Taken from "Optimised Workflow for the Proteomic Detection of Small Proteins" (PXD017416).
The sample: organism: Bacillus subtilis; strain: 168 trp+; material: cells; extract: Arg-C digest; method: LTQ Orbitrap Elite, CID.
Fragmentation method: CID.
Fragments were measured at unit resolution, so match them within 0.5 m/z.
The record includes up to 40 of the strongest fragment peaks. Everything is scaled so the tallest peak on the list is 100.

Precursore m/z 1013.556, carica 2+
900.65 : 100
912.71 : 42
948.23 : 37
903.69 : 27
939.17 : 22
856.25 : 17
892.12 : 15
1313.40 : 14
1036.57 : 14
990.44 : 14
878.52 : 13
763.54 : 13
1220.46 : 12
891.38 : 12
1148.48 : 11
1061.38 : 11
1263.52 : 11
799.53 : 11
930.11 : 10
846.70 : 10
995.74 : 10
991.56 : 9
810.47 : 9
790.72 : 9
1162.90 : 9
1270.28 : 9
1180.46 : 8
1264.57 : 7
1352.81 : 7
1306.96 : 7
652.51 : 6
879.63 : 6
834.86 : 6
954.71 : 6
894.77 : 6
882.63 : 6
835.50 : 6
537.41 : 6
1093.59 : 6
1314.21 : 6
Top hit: IIPVKVLDSAGSGDTEQIAL
Estimated confidence: high, 99%
Modified residues: none; Elemental formula: C89H152N22O31; Backbone bonds with an ion: 8 of 19; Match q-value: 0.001; Precursor neutral mass: 2025.097 Da; Cleavage: one end was not made by the enzyme; Order not fixed by the main ion series: P3-L7, S12-D14, T15-I18, A19-L20
Annotated peaks:
- 990.44: y10
- 1061.38: y11 +A
- 1148.48: y12 +S
- 1263.52: y13 +D
- 900.65: y18(2+)
- 763.54: b7
- 878.52: b8 +D
- 1036.57: b10 +SA
- 1093.59: b11 +G
- 1352.81: b14 +SGD
- 912.71: b18(2+)
- 891.38: y18-18(2+)
- 948.23: b19(2+) or y19-18(2+)
- 879.63: b8 M+1
- 991.56: y10 M+1
- 1264.57: y13 M+1